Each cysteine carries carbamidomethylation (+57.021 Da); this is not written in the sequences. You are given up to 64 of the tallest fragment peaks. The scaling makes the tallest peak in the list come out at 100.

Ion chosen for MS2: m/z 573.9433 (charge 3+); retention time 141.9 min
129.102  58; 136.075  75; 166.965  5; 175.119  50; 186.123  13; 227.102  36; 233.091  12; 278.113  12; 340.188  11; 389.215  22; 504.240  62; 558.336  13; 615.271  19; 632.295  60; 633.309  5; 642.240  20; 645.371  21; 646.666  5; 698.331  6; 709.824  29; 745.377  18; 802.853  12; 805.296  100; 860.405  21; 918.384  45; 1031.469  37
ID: YNPELTAADLQDVDR - very strong, 99%
Chemical formula: C73H114N20O28; Theoretical neutral mass: 1718.8111 Da; Precursor error: -1.8 ppm; Matched intensity: 50%; Bonds covered: 7 of 14; Protein: Lysine--tRNA ligase (lysS, Q88MS3); Protein positions: 331-345; Organism: Pseudomonas putida; Neutral mass: 1718.808 Da; Order not shown by the fragments: Y1-N2, P3-A8, V13-D14
Labelled peaks: 136.08 [immonium Y] | 175.12 [y1] | 227.10 [int PE] | 278.11 [b2] | 340.19 [int PEL] | 389.22 [y3] | 504.24 [y4] | 615.27 [y5-NH3] | 632.30 [y5] | 745.38 [y6] | 860.41 [b8]

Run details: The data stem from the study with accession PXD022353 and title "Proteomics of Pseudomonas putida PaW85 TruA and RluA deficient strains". The sample was taken from Pseudomonas putida KT2440. Sample conditions: strain: PaW85 (KT2440 isogenic); material: whole cells; genotype: rluA deletion; medium: M9 glucose + casamino acids; time: mid-log phase. The digesting enzyme was trypsin. Recorded on LTQ Orbitrap XL.